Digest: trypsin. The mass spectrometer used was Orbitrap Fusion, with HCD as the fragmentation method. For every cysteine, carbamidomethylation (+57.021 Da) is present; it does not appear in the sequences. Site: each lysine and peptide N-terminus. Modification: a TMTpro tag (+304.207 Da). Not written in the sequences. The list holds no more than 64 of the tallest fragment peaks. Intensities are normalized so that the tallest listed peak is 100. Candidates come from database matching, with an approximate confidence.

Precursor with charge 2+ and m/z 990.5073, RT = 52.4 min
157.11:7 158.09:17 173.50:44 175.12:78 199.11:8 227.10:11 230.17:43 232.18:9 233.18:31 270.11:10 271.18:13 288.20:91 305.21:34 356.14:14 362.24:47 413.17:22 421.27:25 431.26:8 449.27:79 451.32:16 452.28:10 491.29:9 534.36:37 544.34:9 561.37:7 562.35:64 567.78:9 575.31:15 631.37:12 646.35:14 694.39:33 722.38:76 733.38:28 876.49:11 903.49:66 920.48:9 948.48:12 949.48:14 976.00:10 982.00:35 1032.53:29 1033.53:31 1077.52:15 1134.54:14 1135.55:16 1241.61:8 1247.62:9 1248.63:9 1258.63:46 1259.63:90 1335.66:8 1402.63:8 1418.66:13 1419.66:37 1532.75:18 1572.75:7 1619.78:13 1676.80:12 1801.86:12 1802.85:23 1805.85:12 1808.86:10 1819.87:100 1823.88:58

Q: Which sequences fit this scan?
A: GSICPEEGISAGTELR 0.99

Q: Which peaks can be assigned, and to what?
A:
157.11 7 y1-H2O
158.09 17 y1-NH3
173.50 44 ?
175.12 78 y1
199.11 8 int. PE-CO
227.10 11 int. PE
230.17 43 ?
232.18 9 ?
233.18 31 ?
270.11 10 ?
271.18 13 y2-NH3
288.20 91 y2
305.21 34 tag ion
356.14 14 int. PEE
362.24 47 b1
413.17 22 int. PEEG
421.27 25 a2
431.26 8 b2-H2O
449.27 79 b2
451.32 16 ?
452.28 10 ?
491.29 9 ?
534.36 37 a3
544.34 9 b3-H2O
561.37 7 ?
562.35 64 b3
567.78 9 ?
575.31 15 y5
631.37 12 ?
646.35 14 y6
694.39 33 a4
722.38 76 b4
733.38 28 y7
876.49 11 ?
903.49 66 y9
920.48 9 a6
948.48 12 b6
949.48 14 b6 isotope
976.00 10 ?
982.00 35 p-NH3++
1032.53 29 y10
1033.53 31 y10 isotope
1077.52 15 b7
1134.54 14 b8
1135.55 16 b8 isotope
1241.61 8 y12-NH3
1247.62 9 b9
1248.63 9 b9 isotope
1258.63 46 y12
1259.63 90 ?
1335.66 8 ?
1402.63 8 ?
1418.66 13 y13
1419.66 37 ?
1532.75 18 ?
1572.75 7 ?
1619.78 13 ?
1676.80 12 ?
1801.86 12 ?
1802.85 23 ?
1805.85 12 ?
1808.86 10 ?
1819.87 100 ?
1823.88 58 ?

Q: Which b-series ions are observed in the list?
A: b1, b2, b3, b4, b6, b7, b8 and b9.